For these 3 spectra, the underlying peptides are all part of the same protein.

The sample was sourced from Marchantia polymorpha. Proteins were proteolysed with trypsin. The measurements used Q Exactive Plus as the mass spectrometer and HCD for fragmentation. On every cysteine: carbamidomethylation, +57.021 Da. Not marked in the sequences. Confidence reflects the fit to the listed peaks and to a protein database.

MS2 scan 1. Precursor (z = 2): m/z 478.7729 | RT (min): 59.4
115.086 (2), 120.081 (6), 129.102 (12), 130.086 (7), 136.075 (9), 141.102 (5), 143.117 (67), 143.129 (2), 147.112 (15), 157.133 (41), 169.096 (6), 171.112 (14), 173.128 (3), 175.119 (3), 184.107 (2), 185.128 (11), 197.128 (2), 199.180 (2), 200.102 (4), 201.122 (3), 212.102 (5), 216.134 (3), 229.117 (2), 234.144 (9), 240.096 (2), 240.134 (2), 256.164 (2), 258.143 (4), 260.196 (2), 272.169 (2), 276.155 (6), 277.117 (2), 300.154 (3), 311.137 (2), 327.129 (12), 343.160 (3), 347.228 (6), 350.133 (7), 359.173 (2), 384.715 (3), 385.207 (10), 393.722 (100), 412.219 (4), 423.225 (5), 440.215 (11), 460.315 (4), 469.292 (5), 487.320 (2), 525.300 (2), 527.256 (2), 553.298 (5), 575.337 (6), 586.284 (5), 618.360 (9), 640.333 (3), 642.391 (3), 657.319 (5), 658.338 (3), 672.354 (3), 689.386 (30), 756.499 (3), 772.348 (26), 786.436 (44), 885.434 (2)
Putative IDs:
* GIPNDILSK [almost certain, 99%]
Interpreted peaks: y1-H2O+ at 129.102, y1-NH3+ at 130.086, a2+ at 143.117, y1+ at 147.112, b2+ at 171.112, int(LS-CO) at 173.128, int(PN-CO) at 184.107, int(LS) at 201.122, int(PN) at 212.102, y2-H2O+ at 216.134, int(DI) at 229.117, y2+ at 234.144, int(PND) at 327.129, int(NDI) at 343.160, y3+ at 347.228, y7-H2O++ at 384.715, y7-NH3++ at 385.207, y7++ at 393.722, int(IPND) at 440.215, y4+ at 460.315, int(PNDIL) at 553.298, y5+ at 575.337, int(PNDILS) at 640.333, y6-NH3+ at 672.354, y6+ at 689.386, y7+ at 786.436

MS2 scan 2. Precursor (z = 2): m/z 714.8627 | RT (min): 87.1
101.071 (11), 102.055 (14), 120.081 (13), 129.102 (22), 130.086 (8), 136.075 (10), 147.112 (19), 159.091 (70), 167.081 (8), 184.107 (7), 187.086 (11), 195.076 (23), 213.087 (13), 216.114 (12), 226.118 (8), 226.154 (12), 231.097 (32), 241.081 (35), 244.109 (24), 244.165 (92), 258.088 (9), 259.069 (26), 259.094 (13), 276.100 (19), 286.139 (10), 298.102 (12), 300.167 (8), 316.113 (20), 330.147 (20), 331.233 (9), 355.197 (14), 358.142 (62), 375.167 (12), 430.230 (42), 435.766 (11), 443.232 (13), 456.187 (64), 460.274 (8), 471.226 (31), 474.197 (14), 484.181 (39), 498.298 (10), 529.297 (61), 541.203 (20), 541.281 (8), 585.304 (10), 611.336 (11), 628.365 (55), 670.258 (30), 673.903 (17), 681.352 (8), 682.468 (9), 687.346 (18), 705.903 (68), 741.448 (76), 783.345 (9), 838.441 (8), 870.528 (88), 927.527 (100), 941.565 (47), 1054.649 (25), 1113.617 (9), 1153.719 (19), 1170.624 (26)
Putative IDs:
* EEGWWLVVGEPK [almost certain, 99%]
Interpreted peaks: a1+ at 102.055, y1-H2O+ at 129.102, y1-NH3+ at 130.086, y1+ at 147.112, W immonium at 159.091, int(GW-CO) at 216.114, y2-H2O+ at 226.154, a2+ at 231.097, b2-H2O+ at 241.081, int(GW) at 244.109, y2+ at 244.165, b2+ at 259.094, int(VGE) at 286.139, b3-H2O+ at 298.102, int(WL) at 300.167, b3+ at 316.113, y3-H2O+ at 355.197, y4+ at 430.230, b4-H2O+ at 484.181, y5+ at 529.297, y6-NH3+ at 611.336, y6+ at 628.365, b5-H2O+ at 670.258, y7+ at 741.448, b6-H2O+ at 783.345, y8+ at 927.527, y10+ at 1170.624

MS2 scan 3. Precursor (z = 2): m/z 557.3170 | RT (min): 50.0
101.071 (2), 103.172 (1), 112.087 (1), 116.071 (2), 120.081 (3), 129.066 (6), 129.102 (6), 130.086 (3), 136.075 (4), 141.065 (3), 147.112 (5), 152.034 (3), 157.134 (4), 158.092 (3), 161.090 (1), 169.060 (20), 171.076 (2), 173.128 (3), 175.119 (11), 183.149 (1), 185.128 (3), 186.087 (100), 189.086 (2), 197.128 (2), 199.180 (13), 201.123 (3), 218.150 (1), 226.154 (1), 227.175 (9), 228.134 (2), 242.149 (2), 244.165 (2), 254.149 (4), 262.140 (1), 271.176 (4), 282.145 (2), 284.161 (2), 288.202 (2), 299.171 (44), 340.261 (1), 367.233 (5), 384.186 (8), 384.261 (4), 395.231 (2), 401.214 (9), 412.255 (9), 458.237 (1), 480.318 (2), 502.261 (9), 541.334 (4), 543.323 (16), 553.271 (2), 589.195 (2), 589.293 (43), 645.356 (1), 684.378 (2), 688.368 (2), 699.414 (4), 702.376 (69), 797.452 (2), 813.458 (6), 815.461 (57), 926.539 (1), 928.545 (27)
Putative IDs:
* GQIIISTPER [almost certain, 99%]
Interpreted peaks: Q immonium at 101.071, R-NH3 immonium at 112.087, a2+ at 158.092, b2-NH3+ at 169.060, int(IS-CO) at 173.128, y1+ at 175.119, b2+ at 186.087, int(II-CO) at 199.180, int(IS) at 201.123, int(II) at 227.175, int(QI) at 242.149, a3+ at 271.176, b3-NH3+ at 282.145, b3+ at 299.171, int(III) at 340.261, y3-NH3+ at 384.186, a4+ at 384.261, b4-NH3+ at 395.231, y3+ at 401.214, b4+ at 412.255, y4+ at 502.261, y5+ at 589.293, y6+ at 702.376, y7-H2O+ at 797.452, y7+ at 815.461, y8+ at 928.545
Another precursor seems to contribute: STLNGVPIASR, charge 2, m/z 557.81; its peaks: b2+ at 189.086, y5+ at 543.323, y7+ at 699.414, y8+ at 813.458, y9+ at 926.539

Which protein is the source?
RNA helicase (AXG93_1130s1780, A0A176VG96).